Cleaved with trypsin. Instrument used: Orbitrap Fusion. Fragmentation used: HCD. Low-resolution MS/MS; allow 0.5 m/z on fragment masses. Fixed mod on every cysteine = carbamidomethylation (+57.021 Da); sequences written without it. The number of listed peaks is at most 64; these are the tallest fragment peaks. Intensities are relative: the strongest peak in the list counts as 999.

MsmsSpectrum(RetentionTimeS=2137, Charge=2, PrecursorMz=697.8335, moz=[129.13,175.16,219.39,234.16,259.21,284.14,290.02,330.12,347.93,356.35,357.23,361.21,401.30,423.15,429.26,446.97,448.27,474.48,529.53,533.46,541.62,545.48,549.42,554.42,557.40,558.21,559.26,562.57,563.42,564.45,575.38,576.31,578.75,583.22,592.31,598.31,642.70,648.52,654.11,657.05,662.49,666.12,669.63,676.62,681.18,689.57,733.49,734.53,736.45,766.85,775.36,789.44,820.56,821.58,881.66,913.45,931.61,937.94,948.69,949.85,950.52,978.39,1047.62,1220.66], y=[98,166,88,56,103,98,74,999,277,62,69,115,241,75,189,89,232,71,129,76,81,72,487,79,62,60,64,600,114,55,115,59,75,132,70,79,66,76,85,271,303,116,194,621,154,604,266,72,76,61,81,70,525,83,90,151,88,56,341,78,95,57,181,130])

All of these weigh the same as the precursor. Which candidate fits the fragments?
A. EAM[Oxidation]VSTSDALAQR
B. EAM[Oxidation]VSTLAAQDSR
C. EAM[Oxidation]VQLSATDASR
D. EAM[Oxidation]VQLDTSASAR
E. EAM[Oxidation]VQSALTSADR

Result: E, EAM[Oxidation]VQSALTSADR. Count the b and y ions that match: 8 for A, 8 for B, 12 for C, 10 for D and 15 for E.

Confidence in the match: secure
Fragment annotation: 175.16 -> y(1), 361.21 -> y(3), 448.27 -> y(4), 549.42 -> y(5), 662.49 -> y(6), 733.49 -> y(7), 820.56 -> y(8), 948.69 -> y(9), 1047.62 -> y(10), 575.38 -> b(5), 1220.66 -> b(12), 931.61 -> y(9)-NH3, 330.12 -> b(3)-H2O, 429.26 -> b(4)-H2O, 557.40 -> b(5)-H2O, 734.53 -> y(7) iso1, 821.58 -> y(8) iso1, 949.85 -> y(9) iso1